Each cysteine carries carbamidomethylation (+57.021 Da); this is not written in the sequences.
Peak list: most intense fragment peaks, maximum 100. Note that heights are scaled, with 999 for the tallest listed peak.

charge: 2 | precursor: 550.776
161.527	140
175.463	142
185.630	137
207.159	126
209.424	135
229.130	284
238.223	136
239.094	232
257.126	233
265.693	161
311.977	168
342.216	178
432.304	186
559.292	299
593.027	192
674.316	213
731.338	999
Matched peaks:
y(7) 559.292
y(8) +D 674.316
y(9) +G 731.338
b(4) 257.126
y(2)-NH3 229.130
Peptide: AGGALGDGGAAGAR
Posterior probability: 90%
Lower-ranked matches: none found
Chemical formula: C43H73N17O17; Theoretical neutral mass: 1099.5370 Da; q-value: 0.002; Source protein: Kelch-like protein diablo (LOC113506599, A0A7E5WYA2); Species: Trichoplusia ni; Observed mass: 1099.537 Da; Order not shown by the fragments: A1-A4, G8-R14

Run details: The study covers Spodoptera frugiperda and Trichoplusia ni. Sample conditions: strain: High Five; material: cells; extract: tryptic peptides, high pH reversed-phase prefractionated; method: MaxQuant Andromeda peak list, HCD FTMS. Digested with trypsin. Fragment peaks have been charge-reduced to 1+ wherever their charge could be determined.